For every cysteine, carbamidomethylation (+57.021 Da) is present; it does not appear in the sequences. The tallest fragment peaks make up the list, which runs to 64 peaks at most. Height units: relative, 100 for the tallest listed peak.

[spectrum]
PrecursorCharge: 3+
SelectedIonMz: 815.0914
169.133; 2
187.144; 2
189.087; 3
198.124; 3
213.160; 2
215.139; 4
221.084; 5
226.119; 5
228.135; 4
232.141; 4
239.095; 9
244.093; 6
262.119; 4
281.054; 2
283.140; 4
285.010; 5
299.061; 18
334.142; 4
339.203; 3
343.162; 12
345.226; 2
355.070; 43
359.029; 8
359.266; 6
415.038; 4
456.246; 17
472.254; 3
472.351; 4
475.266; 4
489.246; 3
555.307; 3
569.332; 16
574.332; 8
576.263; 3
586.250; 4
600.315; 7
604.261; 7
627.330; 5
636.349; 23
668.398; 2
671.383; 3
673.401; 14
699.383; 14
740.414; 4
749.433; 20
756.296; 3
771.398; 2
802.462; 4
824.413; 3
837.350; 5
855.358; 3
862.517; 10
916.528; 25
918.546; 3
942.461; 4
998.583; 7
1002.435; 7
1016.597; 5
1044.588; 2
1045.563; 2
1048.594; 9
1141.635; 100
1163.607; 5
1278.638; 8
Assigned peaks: 232.141 [y2 +GR], 475.266 [y5 +TAA], 574.332 [y6 +V], 673.401 [y7 +V], 916.528 [y10 +GSV], 1044.588 [y11 +Q], 1141.635 [y12 +P], 604.261 [b7], 942.461 [b11], 586.250 [b7-H2O], 576.263 [a7], 283.140 [internal-PQG], 339.203 [internal-PIGA], 600.315 [internal-PIGAFN]
Shortlist:
1. SSGSN(+0.98)GIPIGAFNVPQGSVVVTAAGR | 80%
Precursor neutral mass: 2442.252 Da

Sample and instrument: The sample is from Flavobacterium johnsoniae. Recorded for this sample: strain: CJ1827 (streptomycin-resistant derivative of ATCC 17061); material: cell lysate; medium: Casitone Yeast Extract (CYE); extract: anti-GFP co-immunoprecipitation after DSSO cross-linking. Enzyme used for proteolysis: trypsin. The spectra were recorded on Q Exactive Plus. The software merged each recognised isotope cluster into one peak at charge 1.